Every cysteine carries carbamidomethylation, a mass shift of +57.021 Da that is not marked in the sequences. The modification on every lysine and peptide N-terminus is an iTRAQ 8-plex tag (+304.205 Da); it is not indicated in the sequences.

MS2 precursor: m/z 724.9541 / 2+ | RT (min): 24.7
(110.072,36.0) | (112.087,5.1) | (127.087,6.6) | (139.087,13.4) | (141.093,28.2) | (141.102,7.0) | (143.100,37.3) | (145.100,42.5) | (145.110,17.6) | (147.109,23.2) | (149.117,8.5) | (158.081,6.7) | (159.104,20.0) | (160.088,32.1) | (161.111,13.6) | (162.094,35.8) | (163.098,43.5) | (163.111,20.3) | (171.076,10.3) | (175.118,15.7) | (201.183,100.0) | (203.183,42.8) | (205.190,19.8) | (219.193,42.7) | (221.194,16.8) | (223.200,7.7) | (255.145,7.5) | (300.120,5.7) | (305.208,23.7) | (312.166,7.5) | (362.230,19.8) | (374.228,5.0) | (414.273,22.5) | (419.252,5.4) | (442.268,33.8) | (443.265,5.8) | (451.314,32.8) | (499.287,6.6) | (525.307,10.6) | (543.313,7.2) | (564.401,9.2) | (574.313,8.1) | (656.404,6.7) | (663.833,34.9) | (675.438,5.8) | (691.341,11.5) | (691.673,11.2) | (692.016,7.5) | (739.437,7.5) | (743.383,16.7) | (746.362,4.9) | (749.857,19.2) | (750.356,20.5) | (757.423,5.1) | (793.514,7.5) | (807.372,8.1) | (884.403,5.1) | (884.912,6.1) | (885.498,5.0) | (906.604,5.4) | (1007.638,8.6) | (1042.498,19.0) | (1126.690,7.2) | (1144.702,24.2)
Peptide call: HTLTQIK, probability 0.99
Formula: C51[13C]14H113N17[15N]2O17; Calculated mass: 1447.8972 Da; Share of listed intensity explained: 18%; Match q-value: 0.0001; Taxon: Homo sapiens; Precursor neutral mass: 1447.894 Da
Ion assignments:
451.314 → y1
564.401 → y2
793.514 → y4
906.604 → y5
1007.638 → y6
442.268 → b1
543.313 → b2
656.404 → b3
885.498 → b5
443.265 → b5(2+)
675.438 → y3-NH3
525.307 → b2-H2O
739.437 → b4-H2O
414.273 → a1
110.072 → imm. H

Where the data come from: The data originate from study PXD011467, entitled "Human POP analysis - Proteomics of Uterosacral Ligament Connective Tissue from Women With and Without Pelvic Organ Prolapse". The sample material stems from Homo sapiens. The proteins had been digested by trypsin. Mass spectrometer: Q Exactive.